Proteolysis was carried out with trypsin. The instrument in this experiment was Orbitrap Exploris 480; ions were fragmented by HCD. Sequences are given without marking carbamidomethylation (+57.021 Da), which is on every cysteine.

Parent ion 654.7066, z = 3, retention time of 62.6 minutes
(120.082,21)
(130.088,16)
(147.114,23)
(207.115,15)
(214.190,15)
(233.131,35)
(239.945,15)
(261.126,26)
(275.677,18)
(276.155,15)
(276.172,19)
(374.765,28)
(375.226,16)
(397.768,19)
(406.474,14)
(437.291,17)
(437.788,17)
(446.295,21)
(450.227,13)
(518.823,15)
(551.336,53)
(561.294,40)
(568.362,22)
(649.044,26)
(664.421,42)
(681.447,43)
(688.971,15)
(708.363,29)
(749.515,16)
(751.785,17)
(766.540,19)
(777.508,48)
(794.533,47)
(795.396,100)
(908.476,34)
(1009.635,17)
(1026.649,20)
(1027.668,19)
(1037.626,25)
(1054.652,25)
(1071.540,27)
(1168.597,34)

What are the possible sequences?
QGLLRIIPYLSFGEVEK 99%

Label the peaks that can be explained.
147.114 [y1]; 276.155 [y2]; 375.226 [y3]; 561.294 [y5]; 708.363 [y6]; 795.396 [y7]; 908.476 [y8]; 1071.540 [y9]; 1168.597 [y10]; 568.362 [b5]; 681.447 [b6]; 794.533 [b7]; 397.768 [b7++]; 446.295 [b8++]; 1054.652 [b9]; 130.088 [y1-NH3]; 551.336 [b5-NH3]; 275.677 [b5-H2O++]; 276.172 [b5-NH3++]; 664.421 [b6-NH3]; 777.508 [b7-NH3]; 437.291 [b8-H2O++]; 437.788 [b8-NH3++]; 1037.626 [b9-NH3]; 518.823 [b9-H2O++]; 766.540 [a7]; 1026.649 [a9]; 649.044 [p-NH3+++]; 233.131 [PY-CO internal]; 261.126 [PY internal]; 120.082 [Imm-F]